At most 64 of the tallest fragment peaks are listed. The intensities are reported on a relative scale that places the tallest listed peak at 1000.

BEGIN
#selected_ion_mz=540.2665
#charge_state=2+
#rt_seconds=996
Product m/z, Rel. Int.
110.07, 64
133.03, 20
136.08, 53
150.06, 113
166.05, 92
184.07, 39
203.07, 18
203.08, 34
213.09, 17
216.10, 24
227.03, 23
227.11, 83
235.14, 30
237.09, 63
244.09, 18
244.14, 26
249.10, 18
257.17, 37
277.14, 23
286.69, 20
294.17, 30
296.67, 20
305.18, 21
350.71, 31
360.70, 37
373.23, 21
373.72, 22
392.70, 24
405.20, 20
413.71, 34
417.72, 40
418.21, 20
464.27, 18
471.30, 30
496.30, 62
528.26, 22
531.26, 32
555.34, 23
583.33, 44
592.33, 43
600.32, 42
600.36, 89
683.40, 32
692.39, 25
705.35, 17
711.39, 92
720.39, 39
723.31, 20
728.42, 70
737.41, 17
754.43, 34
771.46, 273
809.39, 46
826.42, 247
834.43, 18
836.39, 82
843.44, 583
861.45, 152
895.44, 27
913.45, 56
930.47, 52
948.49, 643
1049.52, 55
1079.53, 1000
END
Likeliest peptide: SRLRSQDSM (99%)
Molecular formula: C41H74N16O16S; Monoisotopic mass: 1078.5189 Da; Mass error: -0.5 ppm; Share of listed intensity explained: 54%; Backbone bonds with an ion: 7 of 8; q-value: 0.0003; Source protein: DNA replication licensing factor MCM3 (MCM3, P25205); Protein positions: 595-603; Organism: Homo sapiens; Residues the ladder does not order: S1-R2
Ion assignments: 150.06 (y1) | 237.09 (y2) | 723.31 (y6) | 836.39 (y7) | 244.14 (b2) | 257.17 (b4^2) | 600.36 (b5) | 728.42 (b6) | 843.44 (b7) | 930.47 (b8) | 227.11 (b2-NH3) | 496.30 (b4-NH3) | 583.33 (b5-NH3) | 711.39 (b6-NH3) | 826.42 (b7-NH3) | 413.71 (b7-NH3^2) | 913.45 (b8-NH3) | 531.26 (prec-H2O^2) | 1079.53 (prec)
Likely also present: HRIGQQNEV, charge 2, m/z 540.78; its peaks: 294.17 (b2) | 464.27 (b4) | 592.33 (b5) | 720.39 (b6) | 834.43 (b7)

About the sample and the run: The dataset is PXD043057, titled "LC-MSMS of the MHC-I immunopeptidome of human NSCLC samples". The sample was taken from Homo sapiens. Conditions of this sample: material: lung tumor tissue; clinical group: non-small cell lung carcinoma; extract: MHC class I immunoprecipitation (W6/32), eluted peptides. The experiment did not involve protease digestion of the sample. The measurements were made on orbitrap.